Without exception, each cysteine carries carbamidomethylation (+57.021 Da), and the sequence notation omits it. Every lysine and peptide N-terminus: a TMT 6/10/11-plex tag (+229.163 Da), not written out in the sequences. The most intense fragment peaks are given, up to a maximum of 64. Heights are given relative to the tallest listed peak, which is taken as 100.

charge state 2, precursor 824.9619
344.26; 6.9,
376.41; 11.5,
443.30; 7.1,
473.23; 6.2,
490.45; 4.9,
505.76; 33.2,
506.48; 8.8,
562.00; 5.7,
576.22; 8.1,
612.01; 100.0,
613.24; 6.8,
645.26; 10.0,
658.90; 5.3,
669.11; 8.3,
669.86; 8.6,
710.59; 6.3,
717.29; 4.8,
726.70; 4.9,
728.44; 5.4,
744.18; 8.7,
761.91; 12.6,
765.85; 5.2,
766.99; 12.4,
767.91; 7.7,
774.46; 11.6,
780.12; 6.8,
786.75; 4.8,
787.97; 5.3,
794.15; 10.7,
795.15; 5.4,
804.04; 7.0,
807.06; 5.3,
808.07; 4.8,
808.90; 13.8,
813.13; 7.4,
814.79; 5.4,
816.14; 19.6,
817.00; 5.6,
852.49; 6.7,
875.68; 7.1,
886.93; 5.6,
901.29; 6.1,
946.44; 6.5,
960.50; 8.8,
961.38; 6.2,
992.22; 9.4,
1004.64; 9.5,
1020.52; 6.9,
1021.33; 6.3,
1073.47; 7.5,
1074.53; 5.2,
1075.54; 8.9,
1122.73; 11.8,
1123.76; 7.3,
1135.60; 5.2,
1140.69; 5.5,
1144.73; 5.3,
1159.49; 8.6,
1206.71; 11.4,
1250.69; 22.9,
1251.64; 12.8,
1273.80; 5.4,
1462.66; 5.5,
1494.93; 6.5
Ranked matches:
- NVMAEWLAEK [99%]
Modified residues: only the fixed ones; Chemical formula: C69[13C]8H123N15[15N]2O20S; Monoisotopic mass: 1647.9060 Da; Protein match: Kinesin-like protein (PAPYR_8701, A0ABQ8UFJ9); Residues the ladder does not order: none
Fragment ions: 344.26 [b1], 376.41 [y1], 443.30 [b2], 505.76 [y2], 576.22 [y3], 645.26 [b4], 774.46 [b5], 816.14 [prec-18^2], 875.68 [y5], 960.50 [b6], 961.38 [b6 M+1], 1004.64 [y6], 1073.47 [b7], 1074.53 [b7 M+1], 1075.54 [y7], 1144.73 [b8], 1206.71 [y8], 1273.80 [b9]

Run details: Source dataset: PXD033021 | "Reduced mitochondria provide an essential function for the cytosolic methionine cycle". The sample material stems from Paratrimastix pyriformis. The sample was digested using trypsin. Spectra were recorded on Orbitrap Fusion using CID fragmentation. Expect fragment mass errors of up to 0.5 m/z.